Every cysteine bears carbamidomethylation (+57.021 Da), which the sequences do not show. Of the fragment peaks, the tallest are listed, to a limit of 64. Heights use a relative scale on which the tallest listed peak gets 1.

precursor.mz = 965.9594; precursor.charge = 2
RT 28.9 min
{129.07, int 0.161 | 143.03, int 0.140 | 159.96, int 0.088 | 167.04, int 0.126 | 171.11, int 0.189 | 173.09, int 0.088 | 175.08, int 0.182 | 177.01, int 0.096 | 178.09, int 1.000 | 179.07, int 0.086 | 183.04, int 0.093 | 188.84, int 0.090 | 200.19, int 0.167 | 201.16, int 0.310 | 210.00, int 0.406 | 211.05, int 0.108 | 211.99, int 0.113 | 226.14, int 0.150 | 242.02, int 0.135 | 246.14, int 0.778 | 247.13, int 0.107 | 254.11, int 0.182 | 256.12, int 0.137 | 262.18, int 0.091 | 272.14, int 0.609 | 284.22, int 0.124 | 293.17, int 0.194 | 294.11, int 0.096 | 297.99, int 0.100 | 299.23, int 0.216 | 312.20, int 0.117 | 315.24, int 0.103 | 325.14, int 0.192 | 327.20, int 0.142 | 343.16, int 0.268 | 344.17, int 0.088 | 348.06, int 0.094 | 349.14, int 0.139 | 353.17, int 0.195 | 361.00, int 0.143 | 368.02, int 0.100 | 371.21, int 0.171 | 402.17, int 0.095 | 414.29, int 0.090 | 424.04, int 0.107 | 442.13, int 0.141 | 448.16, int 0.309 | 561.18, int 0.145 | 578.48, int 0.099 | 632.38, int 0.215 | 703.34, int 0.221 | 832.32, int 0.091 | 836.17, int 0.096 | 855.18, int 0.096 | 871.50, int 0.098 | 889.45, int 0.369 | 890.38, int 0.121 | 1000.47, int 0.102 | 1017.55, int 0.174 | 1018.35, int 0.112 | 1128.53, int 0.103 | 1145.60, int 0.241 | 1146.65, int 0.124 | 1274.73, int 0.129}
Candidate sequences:
#1 EAAVAQSEQQGEAALSDAR	high, 99%
Modifications: none
Chemical formula: C77H127N25O33
Theoretical neutral mass: 1929.9028 Da
Error: +0.7 ppm
Intensity explained: 49%
Bonds covered: 15 of 18
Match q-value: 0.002
Fragment assignments: 173.09 a2, 175.08 y1, 183.04 b2-18, 201.16 b2, 246.14 y2, 254.11 b3-18, 272.14 b3, 343.16 a4 or y3-18, 353.17 b4-18, 371.21 b4, 414.29 a5, 442.13 b5, 448.16 y4, 561.18 y5, 632.38 y6, 703.34 y7, 832.32 y8, 889.45 y9, 890.38 y9 iso1, 1000.47 y10-17, 1017.55 y10, 1018.35 y10 iso1, 1128.53 y11-17, 1145.60 y11, 1146.65 y11 iso1, 1274.73 y12

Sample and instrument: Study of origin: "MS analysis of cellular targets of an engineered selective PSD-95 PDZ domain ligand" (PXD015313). The analysed material came from Rattus norvegicus. Conditions of this sample: strain: Sprague-Dawley; material: brain lysate pull-down; extract: streptavidin pull-down, in-gel tryptic digest. Enzymatic digestion was performed using trypsin. The peptide ions were fragmented by HCD; the mass spectrometer was Orbitrap Fusion Lumos. Fragment tolerance: 0.5 m/z.